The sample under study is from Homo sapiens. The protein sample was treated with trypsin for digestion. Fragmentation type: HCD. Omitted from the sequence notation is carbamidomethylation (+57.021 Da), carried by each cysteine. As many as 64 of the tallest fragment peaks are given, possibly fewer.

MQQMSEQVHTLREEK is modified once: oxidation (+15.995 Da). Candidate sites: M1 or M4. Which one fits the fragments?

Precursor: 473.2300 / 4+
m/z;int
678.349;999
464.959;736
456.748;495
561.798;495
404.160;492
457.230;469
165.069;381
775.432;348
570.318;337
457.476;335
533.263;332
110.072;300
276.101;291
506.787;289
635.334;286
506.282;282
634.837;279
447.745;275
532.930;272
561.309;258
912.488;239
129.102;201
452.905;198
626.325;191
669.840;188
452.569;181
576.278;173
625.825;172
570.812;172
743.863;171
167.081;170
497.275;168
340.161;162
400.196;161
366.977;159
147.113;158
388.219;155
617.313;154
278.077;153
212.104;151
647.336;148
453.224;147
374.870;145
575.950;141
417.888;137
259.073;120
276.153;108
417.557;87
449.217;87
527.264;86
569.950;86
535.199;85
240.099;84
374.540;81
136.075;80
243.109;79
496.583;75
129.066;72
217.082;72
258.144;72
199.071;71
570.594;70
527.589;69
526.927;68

Agreement with b2 at 276.101, b3 at 404.160 and y12++ at 743.863 is found for M1 but not for M4. site: M1 | peptide: M(ox)QQMSEQVHTLREEK.

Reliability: probable, 90%
Fragment annotation: 147.113 y1, 276.153 y2, 775.432 y6, 388.219 y6++, 912.488 y7, 456.748 y7++, 506.282 y8++, 570.318 y9++, 634.837 y10++, 678.349 y11++, 452.569 y11+++, 743.863 y12++, 276.101 b2, 404.160 b3, 535.199 b4, 129.102 y1-H2O, 258.144 y2-H2O, 447.745 y7-H2O++, 497.275 y8-H2O++, 561.798 y9-NH3++, 625.825 y10-H2O++, 626.325 y10-NH3++, 669.840 y11-NH3++, 212.104 b2-CH4SO, 259.073 b2-NH3, 340.161 b3-CH4SO, 457.230 p-CH4SO++++, 199.071 internal SE-H2O, 217.082 internal SE, 110.072 Imm-H, 452.905 y11+++ iso1, 506.787 y8++ iso1, 635.334 y10++ iso1